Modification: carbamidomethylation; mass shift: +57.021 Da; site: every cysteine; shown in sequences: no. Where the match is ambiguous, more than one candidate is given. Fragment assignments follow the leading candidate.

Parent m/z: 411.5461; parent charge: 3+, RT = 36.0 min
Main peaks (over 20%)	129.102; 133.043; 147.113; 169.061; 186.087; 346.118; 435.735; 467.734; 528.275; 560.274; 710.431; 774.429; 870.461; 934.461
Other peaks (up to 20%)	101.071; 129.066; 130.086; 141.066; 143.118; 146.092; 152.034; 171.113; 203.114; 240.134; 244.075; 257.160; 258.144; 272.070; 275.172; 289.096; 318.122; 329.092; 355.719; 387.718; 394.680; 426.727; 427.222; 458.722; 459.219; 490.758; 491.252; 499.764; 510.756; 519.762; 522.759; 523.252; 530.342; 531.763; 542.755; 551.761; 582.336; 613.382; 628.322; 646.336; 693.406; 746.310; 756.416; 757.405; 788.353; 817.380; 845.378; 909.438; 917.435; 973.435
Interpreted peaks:
* 147.11 = y1
* 275.17 = y2
* 530.34 = y4
* 774.43 = y6
* 387.72 = y6++
* 934.46 = y7
* 467.73 = y7++
* 531.76 = y8++
* 560.27 = y9++
* 171.11 = b2
* 129.10 = y1-H2O
* 130.09 = y1-NH3
* 258.14 = y2-NH3
* 257.16 = y4-NH3++
* 613.38 = y5-CH4SO
* 710.43 = y6-CH4SO
* 757.41 = y6-NH3
* 355.72 = y6-CH4SO++
* 870.46 = y7-CH4SO
* 917.44 = y7-NH3
* 435.74 = y7-CH4SO++
* 459.22 = y7-NH3++
* 499.76 = y8-CH4SO++
* 523.25 = y8-NH3++
* 528.28 = y9-CH4SO++
* 551.76 = y9-NH3++
* 143.12 = a2
* 346.12 = int GQC
* 628.32 = int PM[Oxidation]RVQ
* 101.07 = imm. Q
* 133.04 = imm. C(cam)
First choice: IGQCPM[Oxidation]RVQK
Confidence: secure
Modifications: oxidation on M6
Molecular formula: C50H89N17O15S2
Calculated monoisotopic mass: 1231.6165 Da
Error: -0.1 ppm
Share of listed intensity explained: 70%
Bonds covered: 7 of 9
Observed mass: 1231.616 Da
Order not fixed by the main ion series: P5-M6, R7-V8

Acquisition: Organism of origin: Homo sapiens. Sample details: method: Q Exactive, LC-MS/MS. The peptides come from proteins digested with trypsin. Fragmentation technique: HCD.